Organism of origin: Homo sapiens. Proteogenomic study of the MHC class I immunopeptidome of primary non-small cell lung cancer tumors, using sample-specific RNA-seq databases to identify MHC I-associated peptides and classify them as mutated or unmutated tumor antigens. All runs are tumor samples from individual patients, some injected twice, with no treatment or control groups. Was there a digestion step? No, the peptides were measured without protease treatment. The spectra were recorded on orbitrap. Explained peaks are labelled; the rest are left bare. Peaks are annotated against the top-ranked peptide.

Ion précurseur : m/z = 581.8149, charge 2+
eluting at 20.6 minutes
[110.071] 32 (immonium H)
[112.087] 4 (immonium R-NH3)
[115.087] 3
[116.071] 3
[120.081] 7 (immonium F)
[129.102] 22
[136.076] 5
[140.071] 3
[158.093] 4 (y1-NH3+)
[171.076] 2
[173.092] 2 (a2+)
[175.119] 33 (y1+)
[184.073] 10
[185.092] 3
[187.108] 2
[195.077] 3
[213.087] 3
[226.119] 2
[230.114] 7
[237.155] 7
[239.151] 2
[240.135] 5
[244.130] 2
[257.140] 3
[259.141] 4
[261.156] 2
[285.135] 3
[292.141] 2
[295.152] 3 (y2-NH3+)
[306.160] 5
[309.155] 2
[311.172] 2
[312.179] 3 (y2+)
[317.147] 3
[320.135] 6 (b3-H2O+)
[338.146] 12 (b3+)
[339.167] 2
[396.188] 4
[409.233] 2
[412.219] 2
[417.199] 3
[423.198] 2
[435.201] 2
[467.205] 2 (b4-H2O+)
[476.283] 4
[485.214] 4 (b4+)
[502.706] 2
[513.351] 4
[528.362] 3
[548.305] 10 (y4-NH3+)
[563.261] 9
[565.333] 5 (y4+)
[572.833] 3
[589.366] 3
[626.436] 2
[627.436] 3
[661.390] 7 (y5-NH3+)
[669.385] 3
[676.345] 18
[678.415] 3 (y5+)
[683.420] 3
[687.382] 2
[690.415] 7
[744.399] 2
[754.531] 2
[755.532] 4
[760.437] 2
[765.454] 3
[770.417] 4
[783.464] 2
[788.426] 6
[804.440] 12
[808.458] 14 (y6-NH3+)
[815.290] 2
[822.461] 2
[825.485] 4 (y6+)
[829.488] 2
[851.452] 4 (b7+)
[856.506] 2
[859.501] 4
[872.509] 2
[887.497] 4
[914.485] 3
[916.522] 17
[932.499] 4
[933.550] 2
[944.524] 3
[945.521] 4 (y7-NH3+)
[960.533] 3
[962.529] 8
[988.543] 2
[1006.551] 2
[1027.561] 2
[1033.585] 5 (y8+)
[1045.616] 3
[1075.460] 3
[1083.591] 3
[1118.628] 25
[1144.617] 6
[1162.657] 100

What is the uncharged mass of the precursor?
1161.615 Da [(m/z − 1.00728) × 2].

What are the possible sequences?
1) EAHFLPRHR (prob. 0.99)

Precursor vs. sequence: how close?
The calculated m/z equals 581.8151; accordingly, the error equals -0.3 ppm.

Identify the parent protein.
Male-specific lethal 1 homolog (MSL1, Q68DK7), residues 42 to 50.

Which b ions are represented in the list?
b3, b4 and b7.